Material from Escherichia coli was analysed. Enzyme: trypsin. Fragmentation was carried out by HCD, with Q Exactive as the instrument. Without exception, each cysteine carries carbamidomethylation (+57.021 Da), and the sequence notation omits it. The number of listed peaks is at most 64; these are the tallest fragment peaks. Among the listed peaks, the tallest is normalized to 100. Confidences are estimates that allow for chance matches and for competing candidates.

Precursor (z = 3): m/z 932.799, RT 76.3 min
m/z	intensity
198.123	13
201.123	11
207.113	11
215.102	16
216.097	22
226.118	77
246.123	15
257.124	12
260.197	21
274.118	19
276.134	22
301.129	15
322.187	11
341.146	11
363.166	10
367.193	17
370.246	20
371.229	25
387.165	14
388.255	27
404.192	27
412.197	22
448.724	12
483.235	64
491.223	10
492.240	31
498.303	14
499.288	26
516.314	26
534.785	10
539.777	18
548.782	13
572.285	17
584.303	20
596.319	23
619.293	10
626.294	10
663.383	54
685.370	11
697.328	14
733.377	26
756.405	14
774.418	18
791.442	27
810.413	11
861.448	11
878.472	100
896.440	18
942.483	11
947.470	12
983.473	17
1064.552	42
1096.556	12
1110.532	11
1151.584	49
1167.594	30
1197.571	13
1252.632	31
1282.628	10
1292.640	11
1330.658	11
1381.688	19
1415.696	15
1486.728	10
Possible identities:
- VDPQWAIHYSLAYTSWSQFQQLK | 0.99
PTMs: none
Theoretical neutral mass: 2795.3708 Da
Share of listed intensity explained: 78%
Neutral mass: 2795.375 Da
Fragment annotation:
| m/z | ion |
|---|---|
| 260.197 | y2 |
| 388.255 | y3 |
| 516.314 | y4 |
| 663.383 | y5 |
| 791.442 | y6 |
| 878.472 | y7 |
| 1064.552 | y8 |
| 1151.584 | y9 |
| 1252.632 | y10 |
| 1415.696 | y11 |
| 1486.728 | y12 |
| 215.102 | b2 |
| 626.294 | b5 |
| 697.328 | b6 |
| 810.413 | b7 |
| 947.470 | b8 |
| 1110.532 | b9 |
| 1197.571 | b10 |
| 1381.688 | b12 |
| 370.246 | y3-H2O |
| 371.229 | y3-NH3 |
| 498.303 | y4-H2O |
| 499.288 | y4-NH3 |
| 774.418 | y6-NH3 |
| 861.448 | y7-NH3 |
| 1282.628 | y21-H2O^2 |
| 1292.640 | b11-H2O |
| 198.123 | int(PQ-CO) |
| 201.123 | int(SL) |
| 216.097 | int(SQ) |
| 226.118 | int(PQ) |
| 246.123 | int(SW-CO) |
| 257.124 | int(QQ) |
| 274.118 | int(SW) |
| 276.134 | int(QF) |
| 301.129 | int(HY) |
| 322.187 | int(AIH) |
| 341.146 | int(DPQ) |
| 363.166 | int(SQF) |
| 404.192 | int(QFQ) |
| 412.197 | int(PQW) |
| 483.235 | int(PQWA) |
| 491.223 | int(SQFQ) |
| 596.319 | int(PQWAI) |
| 733.377 | int(PQWAIH) |